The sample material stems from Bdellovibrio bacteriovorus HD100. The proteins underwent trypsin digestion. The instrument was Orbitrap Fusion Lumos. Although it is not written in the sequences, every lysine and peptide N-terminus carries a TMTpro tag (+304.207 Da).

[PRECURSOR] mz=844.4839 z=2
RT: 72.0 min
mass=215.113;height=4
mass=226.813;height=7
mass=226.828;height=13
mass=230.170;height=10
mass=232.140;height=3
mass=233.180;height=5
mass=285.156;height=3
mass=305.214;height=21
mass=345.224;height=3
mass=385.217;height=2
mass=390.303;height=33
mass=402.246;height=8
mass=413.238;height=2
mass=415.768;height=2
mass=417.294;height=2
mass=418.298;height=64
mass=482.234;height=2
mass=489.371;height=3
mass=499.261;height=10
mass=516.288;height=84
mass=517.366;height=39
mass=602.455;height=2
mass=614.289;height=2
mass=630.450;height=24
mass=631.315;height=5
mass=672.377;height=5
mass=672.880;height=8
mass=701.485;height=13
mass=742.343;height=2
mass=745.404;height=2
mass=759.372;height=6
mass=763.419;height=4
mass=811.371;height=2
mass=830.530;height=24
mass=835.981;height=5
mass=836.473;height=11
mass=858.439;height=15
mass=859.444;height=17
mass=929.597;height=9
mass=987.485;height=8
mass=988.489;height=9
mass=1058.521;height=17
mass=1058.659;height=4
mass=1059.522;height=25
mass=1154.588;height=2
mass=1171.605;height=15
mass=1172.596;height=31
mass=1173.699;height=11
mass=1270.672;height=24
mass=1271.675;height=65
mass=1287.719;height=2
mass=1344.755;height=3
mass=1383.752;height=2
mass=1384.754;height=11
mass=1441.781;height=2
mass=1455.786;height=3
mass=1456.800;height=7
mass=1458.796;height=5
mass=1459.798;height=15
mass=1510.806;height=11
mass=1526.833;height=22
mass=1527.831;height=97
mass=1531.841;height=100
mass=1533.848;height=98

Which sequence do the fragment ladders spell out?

The precursor at m/z 844.4839, charge 2+, has a neutral mass of 1686.953 Da.

y series, C-terminal residue first, counted from water plus a proton (19.018):
y2 232.140: +213.122 = possibly G + R, or N + V
y3 345.224: +113.084 = L/I
y4 402.246: +57.022 = G
y5 516.288: +114.042 = N
y6 631.315: +115.027 = D
y7 759.372: +128.057 = Q
y8 858.439: +99.067 = V
y9 987.485: +129.046 = E
y10 1058.521: +71.036 = A
y11 1171.605: +113.084 = L/I
y12 1270.672: +99.067 = V
Going from the last y ion to the whole peptide (MH+): 417.29 = L/I with the terminal +304.21

From a start of one proton (1.007), the b ions read from the N-terminal end:
b1 418.298: +417.291 = L/I with the terminal +304.21
b2 517.366: +99.068 = V
b3 630.450: +113.084 = L/I
b4 701.485: +71.035 = A
b5 830.530: +129.045 = E
b6 929.597: +99.067 = V

What the steps support is LVLAEVQDNGL<gap 213.122>; they leave the rest open. L is written for L/I.

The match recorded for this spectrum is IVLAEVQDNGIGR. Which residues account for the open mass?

The gap of 213.122 is GR, calculated 213.123.
The whole peptide comes to 1686.959 Da, against 1686.953 measured.

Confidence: 0.99
Identified fragments: 232.140 (y2), 345.224 (y3), 402.246 (y4), 516.288 (y5), 631.315 (y6), 759.372 (y7), 858.439 (y8), 987.485 (y9), 1058.521 (y10), 1171.605 (y11), 1270.672 (y12), 418.298 (b1), 517.366 (b2), 630.450 (b3), 701.485 (b4), 830.530 (b5), 929.597 (b6), 215.113 (y2-NH3), 385.217 (y4-NH3), 499.261 (y5-NH3), 614.289 (y6-NH3), 742.343 (y7-NH3), 1154.588 (y11-NH3), 390.303 (a1), 489.371 (a2), 602.455 (a3), 285.156 (internal NGI), 413.238 (internal VLAE), 305.214 (whole tag), 988.489 (y9 iso1)